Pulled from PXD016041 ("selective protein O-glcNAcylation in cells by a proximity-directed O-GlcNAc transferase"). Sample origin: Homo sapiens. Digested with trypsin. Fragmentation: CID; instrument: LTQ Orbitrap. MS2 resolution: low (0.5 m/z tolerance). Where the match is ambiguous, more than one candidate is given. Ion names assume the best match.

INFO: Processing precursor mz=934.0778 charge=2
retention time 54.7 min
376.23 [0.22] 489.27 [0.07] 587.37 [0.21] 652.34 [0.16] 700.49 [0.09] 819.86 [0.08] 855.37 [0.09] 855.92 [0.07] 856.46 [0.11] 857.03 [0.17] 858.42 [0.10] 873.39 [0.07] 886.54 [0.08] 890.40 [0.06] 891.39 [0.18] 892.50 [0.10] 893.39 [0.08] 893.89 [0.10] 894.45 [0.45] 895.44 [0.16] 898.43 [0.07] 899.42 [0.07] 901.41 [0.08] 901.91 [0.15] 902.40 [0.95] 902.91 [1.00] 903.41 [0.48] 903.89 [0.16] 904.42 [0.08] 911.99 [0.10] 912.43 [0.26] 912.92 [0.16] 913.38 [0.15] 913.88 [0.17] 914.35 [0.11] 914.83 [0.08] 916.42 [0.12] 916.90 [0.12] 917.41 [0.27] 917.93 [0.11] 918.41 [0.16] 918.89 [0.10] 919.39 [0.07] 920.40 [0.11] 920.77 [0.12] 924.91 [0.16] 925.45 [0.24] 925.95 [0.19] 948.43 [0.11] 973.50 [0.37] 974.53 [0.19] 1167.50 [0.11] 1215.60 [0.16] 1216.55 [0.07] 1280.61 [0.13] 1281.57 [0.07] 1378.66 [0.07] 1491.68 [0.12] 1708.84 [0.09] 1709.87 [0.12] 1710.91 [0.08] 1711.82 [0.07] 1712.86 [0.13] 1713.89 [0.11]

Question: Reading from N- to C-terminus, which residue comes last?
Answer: K = lysine.

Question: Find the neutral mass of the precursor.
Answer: Computed: 1866.141 Da. Method: (m/z − 1.00728) × 2.

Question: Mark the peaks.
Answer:
894.45  y5+
973.50  b5+
376.23  y1+
587.37  b1+
974.53  b5+ 13C
652.34  y3+
895.44  y5+ 13C
1215.60  b7+
924.91  precursor-H2O++
1280.61  y9+
1491.68  b9+
1167.50  y8+
858.42  b4+
700.49  b2+
1378.66  b8+
489.27  y2+
1216.55  b7+ 13C
1281.57  y9+ 13C

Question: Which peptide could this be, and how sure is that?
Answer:
  [TMT6plex]-K[TMT6plex]LGTDLEYLK[TMT6plex]	99%

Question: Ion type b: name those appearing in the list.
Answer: b1, b2, b4, b5, b7, b8 and b9.

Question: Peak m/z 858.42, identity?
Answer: m/z 858.42 = b4+; the first 4 residues (KLGT), charge 1+.

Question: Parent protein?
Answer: UDP-N-acetylglucosamine--peptide N-acetylglucosaminyltransferase 110 kDa subunit (OGT, O15294), residues 982 to 991.